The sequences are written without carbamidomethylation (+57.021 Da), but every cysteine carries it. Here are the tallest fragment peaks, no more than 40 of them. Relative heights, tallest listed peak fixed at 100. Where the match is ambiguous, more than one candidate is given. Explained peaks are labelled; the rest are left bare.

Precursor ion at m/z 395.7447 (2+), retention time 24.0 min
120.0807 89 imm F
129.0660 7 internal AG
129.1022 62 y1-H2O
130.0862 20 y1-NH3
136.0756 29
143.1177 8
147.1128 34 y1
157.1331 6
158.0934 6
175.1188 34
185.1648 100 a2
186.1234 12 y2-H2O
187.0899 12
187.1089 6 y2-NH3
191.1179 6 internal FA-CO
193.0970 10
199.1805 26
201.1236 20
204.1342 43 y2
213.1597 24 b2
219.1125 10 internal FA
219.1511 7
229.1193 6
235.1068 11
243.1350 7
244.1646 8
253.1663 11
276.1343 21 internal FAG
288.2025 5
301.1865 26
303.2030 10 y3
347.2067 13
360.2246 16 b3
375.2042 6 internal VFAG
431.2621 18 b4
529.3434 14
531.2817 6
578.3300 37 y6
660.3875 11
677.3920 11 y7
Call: IVFAGVGK
Probability correct: 99%
Modified residues: none | Chemical formula: C38H63N9O9 | Calculated mass: 789.4749 Da | Precursor error: -0.0 ppm | Share of listed intensity explained: 66% | Bond coverage: 7 of 7 | Observed mass: 789.475 Da

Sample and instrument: The proteins were cleaved with trypsin. How were the spectra acquired? On Q Exactive HF, using HCD.